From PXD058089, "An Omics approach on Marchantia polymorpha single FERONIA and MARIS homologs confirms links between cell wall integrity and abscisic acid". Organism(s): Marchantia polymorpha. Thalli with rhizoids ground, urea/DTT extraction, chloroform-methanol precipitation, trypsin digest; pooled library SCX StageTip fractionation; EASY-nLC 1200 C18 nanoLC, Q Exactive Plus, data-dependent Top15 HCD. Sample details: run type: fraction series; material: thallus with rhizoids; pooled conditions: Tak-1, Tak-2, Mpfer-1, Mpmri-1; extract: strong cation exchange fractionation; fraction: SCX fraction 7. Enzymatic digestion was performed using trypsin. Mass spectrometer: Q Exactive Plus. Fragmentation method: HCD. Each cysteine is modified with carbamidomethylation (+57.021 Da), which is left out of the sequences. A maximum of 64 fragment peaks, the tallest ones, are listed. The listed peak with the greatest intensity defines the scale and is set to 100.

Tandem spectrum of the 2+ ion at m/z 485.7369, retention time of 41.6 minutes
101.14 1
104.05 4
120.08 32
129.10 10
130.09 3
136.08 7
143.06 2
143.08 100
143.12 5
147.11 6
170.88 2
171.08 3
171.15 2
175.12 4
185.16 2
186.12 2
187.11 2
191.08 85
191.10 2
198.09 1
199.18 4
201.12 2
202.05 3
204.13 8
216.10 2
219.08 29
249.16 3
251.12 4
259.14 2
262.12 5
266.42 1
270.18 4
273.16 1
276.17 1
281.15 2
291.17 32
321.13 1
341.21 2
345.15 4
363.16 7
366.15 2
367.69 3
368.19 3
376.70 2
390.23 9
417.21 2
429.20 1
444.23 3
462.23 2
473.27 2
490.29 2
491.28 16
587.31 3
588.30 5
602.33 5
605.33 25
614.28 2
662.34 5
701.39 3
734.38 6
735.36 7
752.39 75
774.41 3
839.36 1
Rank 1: SMFNTVSGK, confident
Mods: none
Elemental formula: C41H67N11O14S
Mass error: +0.3 ppm
Intensity explained: 68%
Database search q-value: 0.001
Precursor neutral mass: 969.459 Da
Termini: one end was not made by the enzyme
Order not fixed by the main ion series: S1-M2
Peak annotations:
| m/z | ion |
|---|---|
| 191.08 | a2 |
| 752.39 | y7 |
| 120.08 | immonium F |
| 291.17 | y3 |
| 219.08 | b2 |
| 605.33 | y6 |
| 491.28 | y5 |
| 129.10 | y1-H2O |
| 390.23 | y4 |
| 204.13 | y2 |
| 735.36 | y7-NH3 |
| 363.16 | FNT internal |
| 147.11 | y1 |
| 734.38 | y7-H2O |
| 262.12 | FN internal |
| 588.30 | y6-NH3 |
| 104.05 | immonium M |
| 345.15 | FNT-H2O internal |
| 587.31 | y6-H2O |
| 368.19 | y7-NH3 2+ |
| 130.09 | y1-NH3 |
| 367.69 | y7-H2O 2+ |
| 216.10 | NT internal |
| 473.27 | y5-H2O |
| 462.23 | FNTV internal |
| 187.11 | y2-NH3 |
| 366.15 | b3 |
| 376.70 | y7 2+ |
| 201.12 | TV internal |
| 186.12 | y2-H2O |
| 273.16 | y3-H2O |
| 198.09 | NT-H2O internal |